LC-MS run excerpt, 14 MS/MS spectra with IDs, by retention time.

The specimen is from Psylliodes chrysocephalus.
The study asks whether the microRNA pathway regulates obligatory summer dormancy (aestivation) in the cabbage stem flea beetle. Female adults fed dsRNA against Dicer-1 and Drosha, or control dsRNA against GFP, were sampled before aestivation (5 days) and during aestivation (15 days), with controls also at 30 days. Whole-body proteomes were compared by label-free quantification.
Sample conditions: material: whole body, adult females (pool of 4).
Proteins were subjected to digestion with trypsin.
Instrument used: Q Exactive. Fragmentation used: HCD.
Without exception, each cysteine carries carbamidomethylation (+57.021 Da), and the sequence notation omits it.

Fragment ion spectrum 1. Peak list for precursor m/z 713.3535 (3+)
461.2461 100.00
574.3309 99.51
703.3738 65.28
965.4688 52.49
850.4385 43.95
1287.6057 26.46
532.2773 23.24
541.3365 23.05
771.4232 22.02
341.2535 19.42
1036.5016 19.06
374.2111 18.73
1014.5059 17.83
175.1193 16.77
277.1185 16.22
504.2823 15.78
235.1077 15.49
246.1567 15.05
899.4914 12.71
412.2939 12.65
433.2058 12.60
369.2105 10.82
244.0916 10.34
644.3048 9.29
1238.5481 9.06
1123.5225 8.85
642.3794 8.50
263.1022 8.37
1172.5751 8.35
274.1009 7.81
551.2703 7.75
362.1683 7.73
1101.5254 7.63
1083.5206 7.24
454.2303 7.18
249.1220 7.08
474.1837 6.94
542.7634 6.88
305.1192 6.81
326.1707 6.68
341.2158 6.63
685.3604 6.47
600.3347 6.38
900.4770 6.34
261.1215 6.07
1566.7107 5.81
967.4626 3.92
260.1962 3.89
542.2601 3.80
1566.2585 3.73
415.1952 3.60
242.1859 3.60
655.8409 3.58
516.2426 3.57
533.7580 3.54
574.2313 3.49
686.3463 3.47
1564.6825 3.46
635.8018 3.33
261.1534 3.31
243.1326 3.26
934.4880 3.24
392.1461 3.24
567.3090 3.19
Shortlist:
* KLVAETEQDSADFEISQAR with an M+1 precursor (confidence 99%)
Monoisotopic mass: 2136.0335 Da; Bonds covered: 17 of 18
Fragment ions:
175.12 y1+
246.16 y2+
374.21 y3+
461.25 y4+
574.33 y5+
703.37 y6+
850.44 y7+
965.47 y8+
1036.50 y9+
1123.52 y10+
1238.55 y11+
242.19 b2+
341.25 b3+
412.29 b4+
541.34 b5+
642.38 b6+
771.42 b7+
899.49 b8+
1014.51 b9+
1101.53 b10+
551.27 b10++
1172.58 b11+
1287.61 b12+
644.30 b12++
685.36 y6-H2O+
686.35 y6-NH3+
1083.52 b10-H2O+
542.26 b10-H2O++
542.76 b10-NH3++
635.80 b12-NH3++
235.11 DF-CO internal
243.13 EI internal
244.09 QD internal
249.12 FE-CO internal
263.10 DF internal
274.10 DSA internal
277.12 FE internal
392.15 DFE internal
474.18 TEQD internal

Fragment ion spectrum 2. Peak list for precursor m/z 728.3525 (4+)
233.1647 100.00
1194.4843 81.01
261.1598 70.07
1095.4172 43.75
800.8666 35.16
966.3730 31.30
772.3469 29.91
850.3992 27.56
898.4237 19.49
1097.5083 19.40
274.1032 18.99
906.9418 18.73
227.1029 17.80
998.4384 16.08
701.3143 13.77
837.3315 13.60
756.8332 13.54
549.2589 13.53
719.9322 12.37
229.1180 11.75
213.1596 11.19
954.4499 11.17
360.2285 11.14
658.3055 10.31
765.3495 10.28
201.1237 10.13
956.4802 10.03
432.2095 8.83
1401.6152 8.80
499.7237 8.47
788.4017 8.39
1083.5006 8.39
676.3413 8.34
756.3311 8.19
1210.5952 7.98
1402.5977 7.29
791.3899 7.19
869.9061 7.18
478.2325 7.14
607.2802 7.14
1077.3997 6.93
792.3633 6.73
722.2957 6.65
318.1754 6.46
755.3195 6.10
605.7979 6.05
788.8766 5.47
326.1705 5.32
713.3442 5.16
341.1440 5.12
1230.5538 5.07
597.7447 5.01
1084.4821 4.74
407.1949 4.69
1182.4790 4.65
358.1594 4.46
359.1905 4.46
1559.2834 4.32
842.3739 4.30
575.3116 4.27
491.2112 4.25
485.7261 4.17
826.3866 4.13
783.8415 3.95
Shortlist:
* KTSDPENPEVIVAQGNFEYTDKEGNK with an M+1 precursor (confidence 99%)
Monoisotopic mass: 2908.3727 Da; Bonds covered: 16 of 25
Fragment ions:
261.16 y2+
318.18 y3+
575.31 y5+
791.39 y7+
954.45 y8+
1083.50 y9+
1230.55 y10+
1401.62 y12+
701.31 y12++
765.35 y13++
800.87 y14++
850.40 y15++
906.94 y16++
956.48 y17++
713.34 y19+++
432.21 b4+
658.31 b6+
772.35 b7+
998.44 b9+
499.72 b9++
1097.51 b10+
549.26 b10++
1210.60 b11+
605.80 b11++
607.28 y10-NH3++
756.33 y13-H2O++
756.83 y13-NH3++
792.36 y14-NH3++
898.42 y16-NH3++
755.32 b7-NH3+
491.21 b9-NH3++
201.12 EV-CO internal
213.16 VI internal
227.10 PE internal
229.12 EV internal
326.17 PEV internal
341.14 PEN internal

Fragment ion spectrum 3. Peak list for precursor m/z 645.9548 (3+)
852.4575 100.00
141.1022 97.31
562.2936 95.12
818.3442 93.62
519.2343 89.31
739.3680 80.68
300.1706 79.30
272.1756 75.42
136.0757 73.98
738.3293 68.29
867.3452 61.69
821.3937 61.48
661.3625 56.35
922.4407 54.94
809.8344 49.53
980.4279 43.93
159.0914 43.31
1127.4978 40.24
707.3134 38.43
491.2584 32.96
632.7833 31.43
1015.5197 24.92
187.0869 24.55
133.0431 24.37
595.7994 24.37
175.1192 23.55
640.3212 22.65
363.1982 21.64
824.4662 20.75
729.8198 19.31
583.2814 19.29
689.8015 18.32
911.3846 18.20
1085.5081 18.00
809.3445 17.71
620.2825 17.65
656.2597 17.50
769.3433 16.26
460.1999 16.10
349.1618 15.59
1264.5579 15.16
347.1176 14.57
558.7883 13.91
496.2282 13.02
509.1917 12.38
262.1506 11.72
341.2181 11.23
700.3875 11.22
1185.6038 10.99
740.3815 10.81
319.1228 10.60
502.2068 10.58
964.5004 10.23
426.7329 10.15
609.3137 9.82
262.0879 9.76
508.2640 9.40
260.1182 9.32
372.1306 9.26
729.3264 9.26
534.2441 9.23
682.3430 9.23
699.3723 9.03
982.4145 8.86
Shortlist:
* IWCPNHFICSTPSCR with an M+1 precursor (confidence 99%)
Monoisotopic mass: 1933.8386 Da; Bonds covered: 12 of 14
Fragment ions:
175.12 y1+
519.23 y4+
260.12 y4++
620.28 y5+
707.31 y6+
867.35 y7+
980.43 y8+
1127.50 y9+
1264.56 y10+
632.78 y10++
689.80 y11++
738.33 y12++
818.34 y13++
911.38 y14++
300.17 b2+
460.20 b3+
502.21 y4-NH3+
729.33 y12-H2O++
729.82 y12-NH3++
809.34 y13-H2O++
809.83 y13-NH3++
272.18 a2+
319.12 WC-CO internal
347.12 WC internal
349.16 PNH internal
372.13 CPN internal
496.23 PNHF internal
509.19 CPNH internal
609.31 PNHFI internal
769.34 PNHFIC internal
133.04 Imm-C(cam)
159.09 Imm-W

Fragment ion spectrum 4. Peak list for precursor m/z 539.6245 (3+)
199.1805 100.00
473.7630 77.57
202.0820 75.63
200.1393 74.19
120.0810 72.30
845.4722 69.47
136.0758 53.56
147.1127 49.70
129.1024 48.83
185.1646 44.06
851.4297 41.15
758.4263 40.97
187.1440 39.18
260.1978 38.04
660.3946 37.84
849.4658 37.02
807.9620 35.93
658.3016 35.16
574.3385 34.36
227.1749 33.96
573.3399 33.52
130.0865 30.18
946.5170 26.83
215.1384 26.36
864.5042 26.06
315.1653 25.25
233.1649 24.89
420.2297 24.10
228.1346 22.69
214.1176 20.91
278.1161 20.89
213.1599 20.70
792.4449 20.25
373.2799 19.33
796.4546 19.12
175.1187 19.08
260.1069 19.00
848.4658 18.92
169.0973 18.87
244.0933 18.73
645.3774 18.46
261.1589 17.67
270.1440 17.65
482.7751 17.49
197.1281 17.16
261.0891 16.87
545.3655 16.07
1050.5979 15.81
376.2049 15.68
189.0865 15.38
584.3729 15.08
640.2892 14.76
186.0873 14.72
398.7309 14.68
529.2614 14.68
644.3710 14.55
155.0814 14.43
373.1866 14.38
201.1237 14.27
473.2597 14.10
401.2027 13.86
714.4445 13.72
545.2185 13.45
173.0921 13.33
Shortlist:
* ITAENELGQDTAIIK with an M+1 precursor (confidence 99%)
Monoisotopic mass: 1614.8465 Da; Bonds covered: 9 of 14
Fragment ions:
147.11 y1+
260.20 y2+
373.28 y3+
187.14 y3++
545.37 y5+
660.39 y6+
845.47 y8+
215.14 b2+
529.26 b5+
658.30 b6+
129.10 y1-H2O+
130.09 y1-NH3+
197.13 b2-H2O+
640.29 b6-H2O+
401.20 DTAI internal

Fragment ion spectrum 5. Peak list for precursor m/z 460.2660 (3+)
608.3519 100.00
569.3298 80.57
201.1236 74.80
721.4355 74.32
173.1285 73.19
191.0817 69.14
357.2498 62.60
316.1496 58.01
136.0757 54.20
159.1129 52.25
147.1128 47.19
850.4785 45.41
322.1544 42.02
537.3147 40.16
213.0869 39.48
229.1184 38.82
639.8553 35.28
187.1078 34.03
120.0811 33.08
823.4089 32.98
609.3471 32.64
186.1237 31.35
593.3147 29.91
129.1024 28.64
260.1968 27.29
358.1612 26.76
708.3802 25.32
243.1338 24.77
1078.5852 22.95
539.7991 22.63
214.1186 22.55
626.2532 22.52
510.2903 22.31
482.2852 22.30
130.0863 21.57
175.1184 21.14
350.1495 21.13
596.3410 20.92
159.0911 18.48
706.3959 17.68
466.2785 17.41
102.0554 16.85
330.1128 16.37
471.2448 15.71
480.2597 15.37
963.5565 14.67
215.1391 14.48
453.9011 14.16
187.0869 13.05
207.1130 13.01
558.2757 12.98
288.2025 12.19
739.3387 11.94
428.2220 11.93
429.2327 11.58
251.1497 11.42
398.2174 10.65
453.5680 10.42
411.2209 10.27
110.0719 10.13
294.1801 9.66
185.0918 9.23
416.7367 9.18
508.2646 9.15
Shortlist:
* VSLDLEIAAYRK with an M+1 precursor (confidence 99%)
Monoisotopic mass: 1376.7664 Da; Bonds covered: 10 of 11
Fragment ions:
147.11 y1+
466.28 y3+
537.31 y4+
608.35 y5+
721.44 y6+
850.48 y7+
963.56 y8+
482.29 y8++
1078.59 y9+
539.80 y9++
596.34 y10++
639.86 y11++
187.11 b2+
129.10 y1-H2O+
130.09 y1-NH3+
416.74 y7-H2O++
510.29 b5-H2O+
159.11 a2+
316.15 SLD internal
358.16 DLE internal
429.23 SLDL internal
471.24 LDLE internal
102.06 Imm-E
136.08 Imm-Y

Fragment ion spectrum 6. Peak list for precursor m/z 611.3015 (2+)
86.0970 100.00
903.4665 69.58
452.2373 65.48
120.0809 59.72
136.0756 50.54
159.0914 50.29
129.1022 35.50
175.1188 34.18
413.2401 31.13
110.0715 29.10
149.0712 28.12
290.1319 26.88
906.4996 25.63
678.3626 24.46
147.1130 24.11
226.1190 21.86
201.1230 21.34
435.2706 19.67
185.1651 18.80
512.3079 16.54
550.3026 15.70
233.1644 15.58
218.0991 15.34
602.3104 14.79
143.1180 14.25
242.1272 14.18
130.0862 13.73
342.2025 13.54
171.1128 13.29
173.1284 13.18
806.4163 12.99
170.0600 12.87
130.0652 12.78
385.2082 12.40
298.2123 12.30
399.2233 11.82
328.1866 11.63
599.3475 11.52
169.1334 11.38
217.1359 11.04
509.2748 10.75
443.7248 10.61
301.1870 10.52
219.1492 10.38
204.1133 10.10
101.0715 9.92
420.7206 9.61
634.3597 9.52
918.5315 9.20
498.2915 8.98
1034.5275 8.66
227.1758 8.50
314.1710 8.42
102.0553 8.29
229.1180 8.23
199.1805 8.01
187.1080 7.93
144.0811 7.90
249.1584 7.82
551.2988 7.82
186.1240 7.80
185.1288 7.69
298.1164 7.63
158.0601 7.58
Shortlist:
* WMPQQDIFR with an M+1 precursor (confidence 99%)
Monoisotopic mass: 1219.5808 Da; Bonds covered: 6 of 8
Fragment ions:
175.12 y1+
435.27 y3+
550.30 y4+
678.36 y5+
806.42 y6+
903.47 y7+
452.24 y7++
443.72 y7-NH3++
290.13 a2+
201.12 DI-CO internal
226.12 PQ internal
229.12 DI internal
86.10 Imm-L/I
101.07 Imm-Q
120.08 Imm-F
159.09 Imm-W

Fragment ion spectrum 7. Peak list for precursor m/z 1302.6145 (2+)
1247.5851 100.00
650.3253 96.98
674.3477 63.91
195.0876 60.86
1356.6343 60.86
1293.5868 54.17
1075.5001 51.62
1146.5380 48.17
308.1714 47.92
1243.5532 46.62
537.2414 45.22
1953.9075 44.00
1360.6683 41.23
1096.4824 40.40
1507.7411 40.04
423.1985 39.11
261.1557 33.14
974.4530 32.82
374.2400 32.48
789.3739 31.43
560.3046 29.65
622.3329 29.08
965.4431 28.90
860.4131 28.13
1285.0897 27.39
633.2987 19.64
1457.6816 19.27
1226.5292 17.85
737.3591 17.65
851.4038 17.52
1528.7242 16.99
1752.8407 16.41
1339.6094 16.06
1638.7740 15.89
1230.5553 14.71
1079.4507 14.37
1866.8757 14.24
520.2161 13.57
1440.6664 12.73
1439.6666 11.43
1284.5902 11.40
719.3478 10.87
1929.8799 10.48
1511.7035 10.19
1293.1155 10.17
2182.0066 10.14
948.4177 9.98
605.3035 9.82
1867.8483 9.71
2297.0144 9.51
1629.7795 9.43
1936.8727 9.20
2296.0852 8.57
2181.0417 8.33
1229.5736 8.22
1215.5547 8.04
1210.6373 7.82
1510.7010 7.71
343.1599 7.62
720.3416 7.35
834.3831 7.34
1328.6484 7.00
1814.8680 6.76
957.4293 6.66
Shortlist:
* GHLDNISNNMFITATNADNGELNK with an M+1 precursor (confidence 99%)
Monoisotopic mass: 2602.2082 Da; Bonds covered: 20 of 23
Fragment ions:
261.16 y2+
374.24 y3+
560.30 y5+
674.35 y6+
789.37 y7+
860.41 y8+
974.45 y9+
1075.50 y10+
1146.54 y11+
1247.59 y12+
1360.67 y13+
1507.74 y14+
1638.77 y15+
1752.84 y16+
1866.88 y17+
1953.91 y18+
2181.04 y20+
195.09 b2+
308.17 b3+
423.20 b4+
537.24 b5+
650.33 b6+
737.36 b7+
851.40 b8+
965.44 b9+
1096.48 b10+
1243.55 b11+
1356.63 b12+
1457.68 b13+
1528.72 b14+
1629.78 b15+
1814.87 b17+
1929.88 b18+
957.43 y9-NH3+
1229.57 y12-H2O+
1230.56 y12-NH3+
1936.87 y18-NH3+
520.22 b5-NH3+
633.30 b6-NH3+
719.35 b7-H2O+
834.38 b8-NH3+
948.42 b9-NH3+
1079.45 b10-NH3+
1226.53 b11-NH3+
1339.61 b12-NH3+
1439.67 b13-H2O+
1440.67 b13-NH3+
1510.70 b14-H2O+
1511.70 b14-NH3+
622.33 a6+
1215.55 a11+
1328.65 a12+
1293.12 precursor-H2O++
1293.59 precursor-NH3++
343.16 LDN internal

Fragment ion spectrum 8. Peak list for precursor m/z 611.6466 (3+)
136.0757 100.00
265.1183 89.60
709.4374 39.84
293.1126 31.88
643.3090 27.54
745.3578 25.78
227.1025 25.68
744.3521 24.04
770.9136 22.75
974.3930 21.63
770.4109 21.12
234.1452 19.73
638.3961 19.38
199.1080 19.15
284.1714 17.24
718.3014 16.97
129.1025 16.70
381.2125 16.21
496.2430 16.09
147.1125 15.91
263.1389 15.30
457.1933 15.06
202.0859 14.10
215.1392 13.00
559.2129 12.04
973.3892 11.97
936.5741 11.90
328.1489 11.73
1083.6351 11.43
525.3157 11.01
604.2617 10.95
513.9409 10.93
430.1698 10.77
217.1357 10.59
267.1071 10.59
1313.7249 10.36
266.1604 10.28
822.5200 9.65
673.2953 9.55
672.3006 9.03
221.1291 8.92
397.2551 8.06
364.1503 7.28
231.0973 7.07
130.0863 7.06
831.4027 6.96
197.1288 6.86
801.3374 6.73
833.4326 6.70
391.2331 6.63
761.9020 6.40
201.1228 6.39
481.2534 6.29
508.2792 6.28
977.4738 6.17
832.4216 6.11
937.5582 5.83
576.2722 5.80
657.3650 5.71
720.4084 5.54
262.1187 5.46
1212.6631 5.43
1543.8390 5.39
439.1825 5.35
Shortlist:
* YEPETEFNIALQLHK with an M+1 precursor (confidence 99%)
Monoisotopic mass: 1830.9152 Da; Bonds covered: 12 of 14
Fragment ions:
147.11 y1+
284.17 y2+
397.26 y3+
525.32 y4+
638.40 y5+
709.44 y6+
822.52 y7+
936.57 y8+
1083.64 y9+
1212.66 y10+
1313.72 y11+
657.37 y11++
770.41 y13++
513.94 y13+++
293.11 b2+
129.10 y1-H2O+
130.09 y1-NH3+
266.16 y2-H2O+
508.28 y4-NH3+
761.90 y13-NH3++
265.12 a2+
199.11 EP-CO internal
227.10 EP internal
231.10 ET internal
262.12 FN internal
328.15 PET internal
457.19 EPET internal
604.26 PETEF internal
718.30 PETEFN internal
136.08 Imm-Y
770.91 y13++ M+1

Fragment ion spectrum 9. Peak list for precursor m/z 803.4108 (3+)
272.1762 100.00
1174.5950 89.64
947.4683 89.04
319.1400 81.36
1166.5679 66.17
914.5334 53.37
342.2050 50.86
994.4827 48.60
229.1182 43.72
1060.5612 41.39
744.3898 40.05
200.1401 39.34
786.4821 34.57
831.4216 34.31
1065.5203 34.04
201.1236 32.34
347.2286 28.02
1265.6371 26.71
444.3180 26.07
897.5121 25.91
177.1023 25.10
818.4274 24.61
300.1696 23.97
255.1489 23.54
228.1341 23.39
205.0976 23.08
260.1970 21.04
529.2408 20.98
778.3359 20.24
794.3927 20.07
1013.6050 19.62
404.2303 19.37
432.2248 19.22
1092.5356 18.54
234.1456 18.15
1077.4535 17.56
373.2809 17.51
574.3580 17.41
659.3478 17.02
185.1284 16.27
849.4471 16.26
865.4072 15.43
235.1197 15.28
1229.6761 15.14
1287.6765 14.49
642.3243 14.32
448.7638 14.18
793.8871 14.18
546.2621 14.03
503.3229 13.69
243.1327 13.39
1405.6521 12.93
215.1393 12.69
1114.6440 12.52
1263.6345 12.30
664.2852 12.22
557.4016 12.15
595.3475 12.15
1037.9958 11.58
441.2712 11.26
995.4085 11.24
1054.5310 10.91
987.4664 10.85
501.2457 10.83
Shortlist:
* WIPHENWNTDTVQNDIALIK with an M+1 precursor (confidence 98%)
Monoisotopic mass: 2406.1968 Da; Bonds covered: 10 of 19
Fragment ions:
260.20 y2+
373.28 y3+
444.32 y4+
557.40 y5+
786.48 y7+
914.53 y8+
1013.61 y9+
1114.64 y10+
1229.68 y11+
1054.53 y18++
300.17 b2+
897.51 y8-NH3+
448.76 y8-H2O++
1065.52 b18-H2O++
272.18 a2+
664.29 PHENW internal

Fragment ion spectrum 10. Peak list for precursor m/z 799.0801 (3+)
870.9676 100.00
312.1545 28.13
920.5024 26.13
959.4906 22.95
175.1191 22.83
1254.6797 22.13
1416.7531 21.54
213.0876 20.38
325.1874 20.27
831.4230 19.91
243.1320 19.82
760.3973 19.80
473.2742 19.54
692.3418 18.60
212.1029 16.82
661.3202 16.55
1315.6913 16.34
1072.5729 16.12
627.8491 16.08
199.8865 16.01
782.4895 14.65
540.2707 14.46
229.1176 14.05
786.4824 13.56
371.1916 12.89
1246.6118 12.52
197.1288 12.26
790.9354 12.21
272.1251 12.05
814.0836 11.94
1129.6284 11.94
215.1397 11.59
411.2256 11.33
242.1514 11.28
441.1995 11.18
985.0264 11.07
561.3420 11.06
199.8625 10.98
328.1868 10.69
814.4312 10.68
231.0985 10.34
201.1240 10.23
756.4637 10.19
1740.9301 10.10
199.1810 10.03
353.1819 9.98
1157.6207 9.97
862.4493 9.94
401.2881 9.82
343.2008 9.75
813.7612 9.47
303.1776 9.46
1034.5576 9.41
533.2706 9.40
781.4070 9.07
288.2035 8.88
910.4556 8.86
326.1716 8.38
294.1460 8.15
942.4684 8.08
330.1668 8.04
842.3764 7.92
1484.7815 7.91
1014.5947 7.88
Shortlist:
* EAAVVDPVEPDTVLQAVQTEGAR with an M+1 precursor (confidence 99%)
Monoisotopic mass: 2393.2074 Da; Bonds covered: 12 of 22
Fragment ions:
175.12 y1+
303.18 y3+
533.27 y5+
661.32 y6+
760.40 y7+
831.42 y8+
959.49 y9+
1072.57 y10+
1484.78 y14+
272.13 b3+
371.19 b4+
781.41 b8+
910.46 b9+
942.47 y9-NH3+
1254.68 y12-H2O+
627.85 y12-H2O++
353.18 b4-H2O+
242.15 AAV internal
312.15 VDP internal
326.17 PVE internal
411.23 VVDP internal
441.20 DPVE internal

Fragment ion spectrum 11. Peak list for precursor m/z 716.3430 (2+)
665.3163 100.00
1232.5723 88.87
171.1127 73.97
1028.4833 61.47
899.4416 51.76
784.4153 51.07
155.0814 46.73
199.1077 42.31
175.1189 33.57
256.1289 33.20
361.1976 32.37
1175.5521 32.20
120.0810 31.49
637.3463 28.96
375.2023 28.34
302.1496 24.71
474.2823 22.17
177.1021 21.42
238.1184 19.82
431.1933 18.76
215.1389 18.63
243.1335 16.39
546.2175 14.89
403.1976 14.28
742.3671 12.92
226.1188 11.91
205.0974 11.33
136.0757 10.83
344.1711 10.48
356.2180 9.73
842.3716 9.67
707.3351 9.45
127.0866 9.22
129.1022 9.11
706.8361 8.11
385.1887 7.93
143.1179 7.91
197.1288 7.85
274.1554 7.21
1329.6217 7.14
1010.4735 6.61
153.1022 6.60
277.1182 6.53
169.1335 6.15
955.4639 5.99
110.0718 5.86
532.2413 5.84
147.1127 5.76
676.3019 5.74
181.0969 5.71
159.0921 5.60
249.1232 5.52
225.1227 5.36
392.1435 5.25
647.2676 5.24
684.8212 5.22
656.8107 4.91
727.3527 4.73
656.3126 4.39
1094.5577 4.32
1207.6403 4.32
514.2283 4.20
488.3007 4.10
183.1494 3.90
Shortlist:
* TPGFEDFYIWR with an M+1 precursor (confidence 99%)
Monoisotopic mass: 1429.6667 Da; Bonds covered: 10 of 10
Fragment ions:
175.12 y1+
361.20 y2+
474.28 y3+
637.35 y4+
784.42 y5+
899.44 y6+
1028.48 y7+
1175.55 y8+
1232.57 y9+
1329.62 y10+
665.32 y10++
199.11 b2+
256.13 b3+
403.20 b4+
532.24 b5+
647.27 b6+
344.17 y2-NH3+
1010.47 y7-H2O+
656.31 y10-H2O++
181.10 b2-H2O+
238.12 b3-H2O+
385.19 b4-H2O+
514.23 b5-H2O+
171.11 a2+
375.20 a4+
706.84 precursor-H2O++
127.09 PG-CO internal
155.08 PG internal
177.10 GF-CO internal
205.10 GF internal
249.12 FE-CO internal
277.12 FE internal
302.15 PGF internal
392.14 FED internal
431.19 PGFE internal
546.22 PGFED internal
120.08 Imm-F
136.08 Imm-Y
159.09 Imm-W
656.81 y10-H2O++ M+1
707.34 precursor-H2O++ M+1

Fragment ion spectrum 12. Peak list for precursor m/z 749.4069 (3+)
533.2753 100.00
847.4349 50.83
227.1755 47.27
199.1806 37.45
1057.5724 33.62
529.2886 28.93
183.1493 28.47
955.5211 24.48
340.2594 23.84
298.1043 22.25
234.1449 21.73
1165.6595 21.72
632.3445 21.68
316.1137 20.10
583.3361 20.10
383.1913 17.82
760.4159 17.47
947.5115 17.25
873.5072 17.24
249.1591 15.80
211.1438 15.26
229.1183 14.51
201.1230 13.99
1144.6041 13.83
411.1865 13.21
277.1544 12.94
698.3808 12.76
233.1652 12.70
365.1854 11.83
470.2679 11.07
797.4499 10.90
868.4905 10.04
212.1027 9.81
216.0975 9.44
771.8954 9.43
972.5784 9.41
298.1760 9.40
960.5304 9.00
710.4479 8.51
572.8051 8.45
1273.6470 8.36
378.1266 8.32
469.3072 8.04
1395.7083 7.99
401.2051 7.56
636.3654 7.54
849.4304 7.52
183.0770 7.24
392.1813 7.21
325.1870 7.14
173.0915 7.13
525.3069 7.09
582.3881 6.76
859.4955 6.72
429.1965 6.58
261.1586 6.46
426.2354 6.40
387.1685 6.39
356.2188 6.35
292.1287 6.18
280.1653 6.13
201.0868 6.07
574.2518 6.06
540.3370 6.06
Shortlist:
* ILLLEAGYVESPISQVPAMSK with an M+1 precursor (confidence 99%)
Monoisotopic mass: 2244.2076 Da; Bonds covered: 13 of 20
Fragment ions:
234.14 y2+
365.19 y3+
533.28 y5+
632.34 y6+
847.43 y8+
1057.57 y10+
529.29 y10++
1144.60 y11+
572.81 y11++
1273.65 y12+
227.18 b2+
340.26 b3+
582.39 b5+
710.45 b7+
873.51 b8+
972.58 b9+
199.18 a2+
173.09 EA-CO internal
183.08 EA-H2O internal
183.15 PI-CO internal
201.09 EA internal
201.12 IS internal
211.14 PI internal
216.10 SQ internal
229.12 VE internal
280.17 SPI-H2O internal
292.13 AGY internal
298.18 SPI internal
325.19 QVP internal
356.22 LLE internal
387.17 PAMS internal
392.18 YVE internal
426.24 PISQ internal
525.31 PISQV internal

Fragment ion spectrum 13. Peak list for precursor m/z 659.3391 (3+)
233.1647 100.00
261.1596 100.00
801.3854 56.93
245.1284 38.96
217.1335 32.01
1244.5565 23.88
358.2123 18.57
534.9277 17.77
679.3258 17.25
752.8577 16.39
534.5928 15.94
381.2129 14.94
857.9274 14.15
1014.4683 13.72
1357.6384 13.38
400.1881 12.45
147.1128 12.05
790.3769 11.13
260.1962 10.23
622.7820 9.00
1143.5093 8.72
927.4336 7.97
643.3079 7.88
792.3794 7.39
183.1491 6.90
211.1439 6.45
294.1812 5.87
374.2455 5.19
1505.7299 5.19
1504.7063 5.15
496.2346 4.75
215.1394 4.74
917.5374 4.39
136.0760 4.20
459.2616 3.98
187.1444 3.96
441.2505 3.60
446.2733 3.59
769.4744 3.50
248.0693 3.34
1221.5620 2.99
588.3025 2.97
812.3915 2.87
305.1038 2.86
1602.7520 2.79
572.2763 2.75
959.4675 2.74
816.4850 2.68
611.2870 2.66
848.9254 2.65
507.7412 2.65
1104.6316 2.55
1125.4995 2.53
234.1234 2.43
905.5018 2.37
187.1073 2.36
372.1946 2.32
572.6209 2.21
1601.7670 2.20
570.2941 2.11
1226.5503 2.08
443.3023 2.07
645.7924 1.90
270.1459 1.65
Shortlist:
* IFLPFLTESHFFDSFK with an M+1 precursor (confidence 99%)
Monoisotopic mass: 1973.9927 Da; Bonds covered: 14 of 15
Fragment ions:
147.11 y1+
294.18 y2+
381.21 y3+
496.23 y4+
643.31 y5+
790.38 y6+
927.43 y7+
1014.47 y8+
507.74 y8++
1143.51 y9+
1244.56 y10+
622.78 y10++
1357.64 y11+
679.33 y11++
1504.71 y12+
752.86 y12++
1601.77 y13+
801.39 y13++
534.59 y13+++
857.93 y14++
261.16 b2+
374.25 b3+
1125.50 y9-H2O+
1226.55 y10-H2O+
792.38 y13-H2O++
848.93 y14-H2O++
233.16 a2+
183.15 LP-CO internal
187.14 LT-CO internal
211.14 LP internal
215.14 LT internal
217.13 PF-CO internal
245.13 PF internal
358.21 FLP internal
459.26 PFLT internal
588.30 PFLTE internal
534.93 y13+++ M+1

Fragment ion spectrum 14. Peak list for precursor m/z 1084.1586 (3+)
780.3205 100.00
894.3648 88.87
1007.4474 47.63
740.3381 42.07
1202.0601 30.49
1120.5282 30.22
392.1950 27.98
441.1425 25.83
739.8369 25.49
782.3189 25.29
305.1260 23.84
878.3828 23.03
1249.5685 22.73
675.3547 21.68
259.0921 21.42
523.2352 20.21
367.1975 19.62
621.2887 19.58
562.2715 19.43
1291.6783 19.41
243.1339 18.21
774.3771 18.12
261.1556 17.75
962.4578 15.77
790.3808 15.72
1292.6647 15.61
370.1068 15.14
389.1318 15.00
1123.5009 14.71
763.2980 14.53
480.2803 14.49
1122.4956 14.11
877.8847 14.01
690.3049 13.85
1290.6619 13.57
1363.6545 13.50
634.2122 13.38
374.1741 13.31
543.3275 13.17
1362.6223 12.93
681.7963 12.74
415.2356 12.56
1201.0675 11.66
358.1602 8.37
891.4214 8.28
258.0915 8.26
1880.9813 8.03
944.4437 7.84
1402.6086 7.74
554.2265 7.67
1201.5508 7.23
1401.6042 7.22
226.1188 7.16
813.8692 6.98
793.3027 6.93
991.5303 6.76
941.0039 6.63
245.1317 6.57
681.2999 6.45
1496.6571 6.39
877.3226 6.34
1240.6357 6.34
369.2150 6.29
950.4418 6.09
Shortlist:
* IVMAM[+15.9949]IDTACSSTVEEMLELLNPCMMNK with an M+3 precursor (confidence 90%)
* IVM[+15.9949]AMIDTACSSTVEEMLELLNPCMMNK with an M+3 precursor (confidence 5%)
The doubt is over which residue is modified.
Monoisotopic mass: 3246.4483 Da; Bonds covered: 15 of 27
Fragment ions (best match):
261.16 y2+
392.20 y3+
523.24 y4+
780.32 y6+
894.36 y7+
1007.45 y8+
1120.53 y9+
1249.57 y10+
415.24 b4+
562.27 b5+
675.35 b6+
790.38 b7+
891.42 b8+
962.46 b9+
1122.50 b10+
763.30 y6-NH3+
243.13 LE internal
245.13 ML internal
258.09 PC internal
259.09 EE internal
358.16 VEE internal
374.17 EML internal
389.13 PCM internal
634.21 PCMMN internal
1123.50 b10+ M+1